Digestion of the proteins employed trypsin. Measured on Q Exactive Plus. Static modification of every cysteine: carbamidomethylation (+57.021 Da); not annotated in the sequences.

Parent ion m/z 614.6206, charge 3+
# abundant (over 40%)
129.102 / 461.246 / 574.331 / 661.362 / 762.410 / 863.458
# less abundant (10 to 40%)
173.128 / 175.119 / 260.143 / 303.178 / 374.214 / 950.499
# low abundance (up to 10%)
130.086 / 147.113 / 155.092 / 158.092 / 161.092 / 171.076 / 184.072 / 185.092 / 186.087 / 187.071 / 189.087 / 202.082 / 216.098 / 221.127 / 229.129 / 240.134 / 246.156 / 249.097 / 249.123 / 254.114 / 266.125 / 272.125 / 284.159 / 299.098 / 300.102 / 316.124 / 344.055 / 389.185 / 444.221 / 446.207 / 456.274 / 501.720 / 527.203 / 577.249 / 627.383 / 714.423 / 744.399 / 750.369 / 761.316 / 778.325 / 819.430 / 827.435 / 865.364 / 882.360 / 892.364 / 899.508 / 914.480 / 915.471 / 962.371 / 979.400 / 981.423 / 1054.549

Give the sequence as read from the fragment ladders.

With m/z 614.6206 and charge 3+, the precursor has a neutral mass of 1840.840 Da.

The y ladder begins at 19.018 (water plus a proton) and is read from the C-terminus:
y1 175.119: +156.101 = R
y2 246.156: +71.037 = A
y3 374.214: +128.058 = Q
y4 461.246: +87.032 = S
y5 574.331: +113.085 = L/I
y6 661.362: +87.031 = S
y7 762.410: +101.048 = T
y8 863.458: +101.048 = T
y9 950.499: +87.041 = S
Intact peptide (MH+) less the final y ion: 891.35 = residues not identified by this step

b ions, from the N-terminus, starting at a proton (1.007):
b2 260.143: +259.136 = possibly K + M
b3 389.185: +129.042 = E
b4 446.207: +57.022 = G
b5 577.249: +131.042 = M
b7 778.325: +201.076 = possibly N + S
b8 892.364: +114.039 = N
b9 979.400: +87.036 = S

Together the steps give [259.136 Da]EGM[201.076 Da]NSTTSLSQAR, with each open stretch written as its mass. L is written for L/I.

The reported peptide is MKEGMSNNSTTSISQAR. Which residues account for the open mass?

259.136 Da is MK, whose residues add up to 259.135.
201.076 Da is SN, whose residues add up to 201.075.
The peptide's calculated mass is 1840.841 Da.

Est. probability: 0.98
Annotated peaks: 158.092 y1-NH3, 161.092 int ST-CO, 171.076 int ST-H2O, 175.119 y1, 184.072 int SN-H2O, 187.071 int EG, 189.087 int ST, 202.082 int SN, 216.098 int SQ, 229.129 y2-NH3, 246.156 y2, 260.143 b2, 316.124 int SNN, 374.214 y3, 389.185 b3, 444.221 y4-NH3, 446.207 b4, 461.246 y4, 574.331 y5, 577.249 b5, 661.362 y6, 744.399 y7-H2O, 762.410 y7, 778.325 b7, 863.458 y8, 892.364 b8, 950.499 y9, 962.371 b9-NH3, 979.400 b9